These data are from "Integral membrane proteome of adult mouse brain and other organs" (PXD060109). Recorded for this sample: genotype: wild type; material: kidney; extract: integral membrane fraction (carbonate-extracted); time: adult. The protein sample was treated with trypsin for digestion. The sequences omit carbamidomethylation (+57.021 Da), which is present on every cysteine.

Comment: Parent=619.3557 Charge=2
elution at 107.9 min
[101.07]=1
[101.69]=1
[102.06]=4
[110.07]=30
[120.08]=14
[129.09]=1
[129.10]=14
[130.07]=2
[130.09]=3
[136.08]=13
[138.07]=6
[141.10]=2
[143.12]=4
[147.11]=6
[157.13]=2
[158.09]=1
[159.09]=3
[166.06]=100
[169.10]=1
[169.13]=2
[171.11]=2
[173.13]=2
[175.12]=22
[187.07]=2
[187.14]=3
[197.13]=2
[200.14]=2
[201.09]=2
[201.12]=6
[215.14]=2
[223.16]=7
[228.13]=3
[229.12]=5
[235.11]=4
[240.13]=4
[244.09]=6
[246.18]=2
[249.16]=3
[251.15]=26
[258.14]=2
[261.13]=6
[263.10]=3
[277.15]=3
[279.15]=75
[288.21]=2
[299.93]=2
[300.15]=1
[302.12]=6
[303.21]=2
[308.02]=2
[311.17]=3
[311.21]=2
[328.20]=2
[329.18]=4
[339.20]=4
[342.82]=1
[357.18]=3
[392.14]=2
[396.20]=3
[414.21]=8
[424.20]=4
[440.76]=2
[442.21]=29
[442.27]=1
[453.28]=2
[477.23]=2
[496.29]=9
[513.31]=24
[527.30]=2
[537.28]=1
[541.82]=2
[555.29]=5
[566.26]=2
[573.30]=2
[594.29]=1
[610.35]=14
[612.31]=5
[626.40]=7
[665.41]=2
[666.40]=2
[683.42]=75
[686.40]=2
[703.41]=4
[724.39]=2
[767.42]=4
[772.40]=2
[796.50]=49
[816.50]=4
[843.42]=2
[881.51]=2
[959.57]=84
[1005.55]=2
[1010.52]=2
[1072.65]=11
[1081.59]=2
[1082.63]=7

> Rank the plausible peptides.
[+27.9949]-HIYLGLPAAVR
Estimated confidence: 90%

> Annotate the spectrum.
mz,ion
175.12,y1 +R
513.31,y5
626.40,y6 +L
683.42,y7 +G
796.50,y8 +L
959.57,y9 +Y
1072.65,y10 +I
166.06,b1 +[+27.9949]-H
279.15,b2 +I
442.21,b3 +Y
555.29,b4 +L
612.31,b5 +G
158.09,y1-17
328.20,y3-17
496.29,y5-17
666.40,y7-17
261.13,b2-18
424.20,b3-18
537.28,b4-18
138.07,a1
251.15,a2
414.21,a3
610.35,parent-18^2
141.10,int. PA-28
143.12,int. LG-28
169.10,int. PA
171.11,int. LG
240.13,int. PAA
249.16,int. IY-28
277.15,int. IY
339.20,int. GLPA
110.07,immonium H
136.08,immonium Y

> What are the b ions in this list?
b1, b2, b3, b4 and b5.

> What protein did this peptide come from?
Solute carrier organic anion transporter family member 1A1 (Slco1a1, Q9QXZ6), residues 599 to 609.

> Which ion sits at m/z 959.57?
What appears at m/z 959.57 is y9, namely the last 9 residues (YLGLPAAVR), charge 1+.